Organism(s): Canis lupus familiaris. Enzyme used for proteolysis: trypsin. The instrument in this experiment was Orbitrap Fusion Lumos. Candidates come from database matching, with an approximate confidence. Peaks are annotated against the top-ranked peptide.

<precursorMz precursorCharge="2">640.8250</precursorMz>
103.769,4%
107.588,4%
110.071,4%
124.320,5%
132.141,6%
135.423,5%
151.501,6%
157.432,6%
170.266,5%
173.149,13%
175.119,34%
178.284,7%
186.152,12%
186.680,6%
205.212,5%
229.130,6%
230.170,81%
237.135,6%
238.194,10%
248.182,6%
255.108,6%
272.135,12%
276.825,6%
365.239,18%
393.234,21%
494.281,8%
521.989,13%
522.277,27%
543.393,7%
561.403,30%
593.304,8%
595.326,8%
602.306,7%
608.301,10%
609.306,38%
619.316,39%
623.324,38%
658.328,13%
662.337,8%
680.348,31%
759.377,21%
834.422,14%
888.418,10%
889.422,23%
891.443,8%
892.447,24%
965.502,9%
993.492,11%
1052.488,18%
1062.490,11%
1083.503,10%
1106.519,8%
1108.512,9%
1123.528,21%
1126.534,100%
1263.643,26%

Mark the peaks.
175.12 y1, 230.17 tag ion, 272.14 y2-NH3, 365.24 a1, 393.23 b1, 494.28 a2, 522.28 b2, 595.33 a3, 623.32 b3, 658.33 y7, 662.34 b4-H2O, 680.35 b4, 759.38 y8, 834.42 b6, 888.42 y9, 891.44 b7

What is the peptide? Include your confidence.
(+229.16)-YETGPGGTNR, 0.99

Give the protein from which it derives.
Nuclear FMR1 interacting protein 2 (NUFIP2, A0A8C0Z5C0), residues 288 to 297.

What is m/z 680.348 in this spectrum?
That peak, m/z 680.348, is b4: the first 4 residues (YETG), charge 1+.

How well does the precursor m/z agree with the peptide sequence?
The theoretical m/z is 640.8253, which gives an error of -0.4 ppm.